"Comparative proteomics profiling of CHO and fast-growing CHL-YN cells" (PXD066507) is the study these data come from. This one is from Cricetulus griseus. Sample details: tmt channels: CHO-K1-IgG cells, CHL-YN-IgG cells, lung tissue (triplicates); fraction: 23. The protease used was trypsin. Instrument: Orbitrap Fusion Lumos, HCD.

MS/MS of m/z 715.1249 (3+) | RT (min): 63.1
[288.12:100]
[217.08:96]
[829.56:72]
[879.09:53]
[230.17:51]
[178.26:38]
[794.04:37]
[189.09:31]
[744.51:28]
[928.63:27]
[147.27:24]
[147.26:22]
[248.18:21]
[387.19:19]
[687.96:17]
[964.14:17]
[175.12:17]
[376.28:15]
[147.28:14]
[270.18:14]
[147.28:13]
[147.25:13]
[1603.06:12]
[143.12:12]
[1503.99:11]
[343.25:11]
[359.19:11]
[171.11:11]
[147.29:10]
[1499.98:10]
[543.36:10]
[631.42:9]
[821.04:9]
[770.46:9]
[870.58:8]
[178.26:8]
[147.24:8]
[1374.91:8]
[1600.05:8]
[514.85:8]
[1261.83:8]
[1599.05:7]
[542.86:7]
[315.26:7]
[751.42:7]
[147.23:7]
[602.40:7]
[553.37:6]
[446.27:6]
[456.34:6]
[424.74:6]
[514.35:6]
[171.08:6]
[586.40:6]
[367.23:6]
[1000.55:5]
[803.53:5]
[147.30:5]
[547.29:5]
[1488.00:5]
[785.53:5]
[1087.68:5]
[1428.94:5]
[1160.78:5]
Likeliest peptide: SEAVVAVLLTK[+229.1629]K[+229.1629]SLAR
P(correct): 0.99
Modifications: a TMT 6/10/11-plex tag on K11 and a TMT 6/10/11-plex tag on K12 | Formula: C91[13C]8H177N23[15N]2O26 | Monoisotopic mass: 2142.3506 Da | Share of listed intensity explained: 64% | Bonds covered: 12 of 15 | Order not shown by the fragments: S1-E2, S13-A15
Annotated peaks: 288.12 is b3, 217.08 is b2, 829.56 is y11^2, 879.09 is y12^2, 230.17 is whole tag, 794.04 is y10^2, 189.09 is a2, 744.51 is y9^2, 928.63 is y13^2, 387.19 is b4, 687.96 is y8^2, 964.14 is y14^2, 175.12 is y1, 270.18 is int(AVV), 143.12 is int(AV-28), 359.19 is a4, 171.11 is int(AV), 631.42 is y7^2, 821.04 is y11-17^2, 870.58 is y12-17^2, 1374.91 is y8, 1261.83 is y7, 446.27 is y4, 803.53 is y5, 1488.00 is y9, 1160.78 is y6